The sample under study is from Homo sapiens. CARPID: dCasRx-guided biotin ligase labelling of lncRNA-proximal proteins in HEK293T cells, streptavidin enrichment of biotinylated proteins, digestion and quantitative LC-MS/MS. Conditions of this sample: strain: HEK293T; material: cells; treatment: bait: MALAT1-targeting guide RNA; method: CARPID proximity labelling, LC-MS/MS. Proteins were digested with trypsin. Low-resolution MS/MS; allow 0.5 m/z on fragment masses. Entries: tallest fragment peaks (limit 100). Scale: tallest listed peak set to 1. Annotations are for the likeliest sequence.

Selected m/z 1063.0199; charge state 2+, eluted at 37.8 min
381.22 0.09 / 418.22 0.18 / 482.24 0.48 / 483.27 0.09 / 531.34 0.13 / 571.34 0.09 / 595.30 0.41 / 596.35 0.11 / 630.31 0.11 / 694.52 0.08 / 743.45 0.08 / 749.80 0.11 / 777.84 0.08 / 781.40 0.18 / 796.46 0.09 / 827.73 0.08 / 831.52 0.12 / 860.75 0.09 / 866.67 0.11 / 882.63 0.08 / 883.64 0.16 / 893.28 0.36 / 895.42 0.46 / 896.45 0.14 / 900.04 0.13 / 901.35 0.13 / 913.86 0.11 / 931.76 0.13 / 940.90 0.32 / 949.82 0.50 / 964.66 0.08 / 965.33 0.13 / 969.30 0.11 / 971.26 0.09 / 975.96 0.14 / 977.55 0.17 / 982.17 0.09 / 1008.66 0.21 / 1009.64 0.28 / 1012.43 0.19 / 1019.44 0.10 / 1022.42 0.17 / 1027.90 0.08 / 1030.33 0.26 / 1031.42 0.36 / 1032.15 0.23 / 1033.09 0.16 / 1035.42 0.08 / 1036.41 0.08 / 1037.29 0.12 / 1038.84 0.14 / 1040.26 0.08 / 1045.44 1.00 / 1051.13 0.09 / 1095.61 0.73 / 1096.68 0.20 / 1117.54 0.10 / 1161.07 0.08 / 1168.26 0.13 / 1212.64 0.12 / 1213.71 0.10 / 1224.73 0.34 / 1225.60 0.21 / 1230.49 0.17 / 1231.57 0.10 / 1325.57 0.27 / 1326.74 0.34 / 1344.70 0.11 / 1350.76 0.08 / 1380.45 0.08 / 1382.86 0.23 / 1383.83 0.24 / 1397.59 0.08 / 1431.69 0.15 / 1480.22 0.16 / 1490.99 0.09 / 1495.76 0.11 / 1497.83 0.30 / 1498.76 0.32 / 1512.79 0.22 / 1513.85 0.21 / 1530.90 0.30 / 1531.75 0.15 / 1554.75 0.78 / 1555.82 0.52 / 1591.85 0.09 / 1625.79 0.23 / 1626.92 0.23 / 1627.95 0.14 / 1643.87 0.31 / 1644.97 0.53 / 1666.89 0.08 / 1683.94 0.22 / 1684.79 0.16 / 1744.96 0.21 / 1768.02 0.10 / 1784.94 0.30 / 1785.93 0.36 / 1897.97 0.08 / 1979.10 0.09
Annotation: 381.22: y3; 482.24: y4; 595.30: y5; 694.52: y6; 781.40: y7; 895.42: y8; 1008.66: y9; 1095.61: y10; 1224.73: y11; 1325.57: y12; 1382.86: y13; 1497.83: y14; 1554.75: y15; 777.84: y15(2+); 1683.94: y16; 1784.94: y17; 893.28: y17(2+); 1897.97: y18; 949.82: y18(2+); 571.34: b5; 743.45: b7; 901.35: b9; 1030.33: b10; 1117.54: b11; 1230.49: b12; 1344.70: b13; 1431.69: b14; 1530.90: b15; 1643.87: b16; 1744.96: b17; 1979.10: b19; 1666.89: y16-17; 1012.43: b10-18; 1212.64: b12-18; 1326.74: b13-18; 1512.79: b15-18; 1625.79: b16-18; 483.27: y4 iso1; 596.35: y5 iso1; 896.45: y8 iso1; 1096.68: y10 iso1; 1213.71: b12-18 iso1; 1225.60: y11 iso1; 1231.57: b12 iso1; 1383.83: y13 iso1; 1498.76: y14 iso1; 1513.85: b15-18 iso1; 1531.75: b15 iso1; 1555.82: y15 iso1; 1626.92: b16-18 iso1; 1684.79: y16 iso1; 1785.93: y17 iso1
Interpretation: NIITEGN[Deamidated]GTESLNSVITSM[Oxidation]K
Probability correct: 0.98
Modifications: deamidation on N7 and oxidation on M19; Elemental formula: C87H149N23O36S; Calculated mass: 2124.0256 Da; Intensity explained: 63%; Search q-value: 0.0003; Source protein: Remodeling and spacing factor 1 (RSF1, Q96T23); Protein's organism: Homo sapiens; Observed mass: 2124.025 Da; Residues the ladder does not order: N1-I2, S18-M19